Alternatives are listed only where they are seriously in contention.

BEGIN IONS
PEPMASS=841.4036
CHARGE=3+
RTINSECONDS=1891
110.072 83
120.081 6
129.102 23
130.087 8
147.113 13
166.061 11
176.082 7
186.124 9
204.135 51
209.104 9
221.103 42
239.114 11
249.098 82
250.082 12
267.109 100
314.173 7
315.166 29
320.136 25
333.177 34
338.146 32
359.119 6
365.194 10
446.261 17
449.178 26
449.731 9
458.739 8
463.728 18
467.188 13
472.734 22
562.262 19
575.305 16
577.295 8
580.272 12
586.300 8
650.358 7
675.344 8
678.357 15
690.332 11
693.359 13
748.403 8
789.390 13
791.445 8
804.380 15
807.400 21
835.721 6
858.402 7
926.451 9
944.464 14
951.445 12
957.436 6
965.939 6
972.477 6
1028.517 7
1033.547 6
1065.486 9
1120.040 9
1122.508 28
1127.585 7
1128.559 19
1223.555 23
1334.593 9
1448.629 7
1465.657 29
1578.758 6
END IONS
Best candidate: EHAELLNHINQTGNFNDEIEGK
Chance of being right: 99%
Competing matches: none in contention
Modified residues: none; Elemental formula: C107H164N32O39; Calculated mass: 2521.1833 Da; Mass error: +2.2 ppm; Explained intensity: 86%; Backbone bonds with an ion: 20 of 21; Stretches of unproven order: E1-H2
Labelled peaks:
y1	147.113
y2	204.135
y3	333.177
y4	446.261
y5	575.305
y6	690.332
y7	804.380
y8	951.445
y9	1065.486
y10	1122.508
y11	1223.555
y13	1465.657
y15(2+)	858.402
y18(2+)	1028.517
y20(2+)	1128.559
b2	267.109
b3	338.146
b4	467.188
b5	580.272
b6	693.359
b7	807.400
b8	944.464
b8(2+)	472.734
b10(2+)	586.300
y1-H2O	129.102
y1-NH3	130.087
y2-H2O	186.124
y3-H2O	315.166
y12-NH3	1334.593
y13-NH3	1448.629
y20-NH3(2+)	1120.040
b2-H2O	249.098
b3-H2O	320.136
b4-H2O	449.178
b5-H2O	562.262
b6-H2O	675.344
b7-H2O	789.390
b8-H2O	926.451
b8-H2O(2+)	463.728
b10-H2O(2+)	577.295
b17-NH3(2+)	965.939
a2	239.114
p-NH3(3+)	835.721
internal-HA	209.104
internal-AEL	314.173
internal-NDE	359.119
internal-LNH	365.194
immonium H	110.072
immonium F	120.081

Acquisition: The sample was digested using trypsin. The instrument was Q Exactive.